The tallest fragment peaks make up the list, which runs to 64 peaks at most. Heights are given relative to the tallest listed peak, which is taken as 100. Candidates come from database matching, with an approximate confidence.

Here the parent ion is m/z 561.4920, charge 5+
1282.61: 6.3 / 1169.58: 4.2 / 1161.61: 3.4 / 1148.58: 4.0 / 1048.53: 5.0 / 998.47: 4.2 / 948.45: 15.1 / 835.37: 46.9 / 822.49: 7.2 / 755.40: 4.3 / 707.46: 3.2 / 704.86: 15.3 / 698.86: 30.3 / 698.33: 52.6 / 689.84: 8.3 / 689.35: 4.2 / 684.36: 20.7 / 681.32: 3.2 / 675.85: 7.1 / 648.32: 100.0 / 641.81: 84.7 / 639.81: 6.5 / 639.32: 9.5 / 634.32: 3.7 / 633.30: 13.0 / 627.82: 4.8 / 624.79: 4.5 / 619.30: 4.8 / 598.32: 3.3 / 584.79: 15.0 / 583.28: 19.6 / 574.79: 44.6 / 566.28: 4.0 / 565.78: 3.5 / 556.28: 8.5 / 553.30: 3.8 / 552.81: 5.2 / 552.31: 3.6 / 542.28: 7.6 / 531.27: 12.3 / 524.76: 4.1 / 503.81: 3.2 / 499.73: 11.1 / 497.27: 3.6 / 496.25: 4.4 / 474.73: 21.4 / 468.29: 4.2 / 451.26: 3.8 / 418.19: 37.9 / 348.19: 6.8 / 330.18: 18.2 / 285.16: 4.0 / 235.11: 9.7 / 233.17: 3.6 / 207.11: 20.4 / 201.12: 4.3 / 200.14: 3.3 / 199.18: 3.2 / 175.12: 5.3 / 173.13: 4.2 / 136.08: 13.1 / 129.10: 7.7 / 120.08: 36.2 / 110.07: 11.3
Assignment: AYKDRYSNLGNLLFSLLHDSSYAR
Match confidence: firm
Theoretical neutral mass: 2802.4089 Da
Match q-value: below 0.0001
From protein: Alpha-2-macroglobulin domain protein (Amuc_1565, B2ULJ9)
Residues: 496-519
Organism: Akkermansia muciniphila
Order taken from the database: A1-Y2, K3-N8, H18-D19, S21-A23
Fragment matches: {"imm. H": 110.07, "imm. F": 120.08, "imm. Y": 136.08, "int SL-CO": 173.13, "y1": 175.12, "int SL": 201.12, "a2": 207.11, "b2": 235.11, "int NLG": 285.16, "int LFS-H2O": 330.18, "int LFS": 348.19, "y7²⁺": 418.19, "y8²⁺": 474.73, "y4": 496.25, "b8²⁺": 499.73, "y9²⁺": 531.27, "b9²⁺": 556.28, "y10-H2O²⁺": 565.78, "y10-H2O²⁺+i": 566.28, "y10²⁺": 574.79, "y5": 583.28, "b10²⁺": 584.79, "b11-NH3²⁺": 633.30, "y11-H2O²⁺": 639.32, "y11-NH3²⁺": 639.81, "b11²⁺": 641.81, "y11²⁺": 648.32, "b12-H2O²⁺": 689.35, "b12-NH3²⁺": 689.84, "y12²⁺": 704.86, "y7": 835.37, "y8": 948.45, "b8": 998.47, "y10": 1148.58, "b11": 1282.61}

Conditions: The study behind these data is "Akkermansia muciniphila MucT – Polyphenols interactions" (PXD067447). The sample was sourced from Akkermansia muciniphila ATCC BAA-835. Sample conditions: strain: MucT (ATCC BAA-835); material: cells; medium: basal medium; treatment: vehicle control; time: 12 h. Protein digestion was performed with trypsin. The fragmentation method was HCD, and the measurements were made on Orbitrap Exploris 480.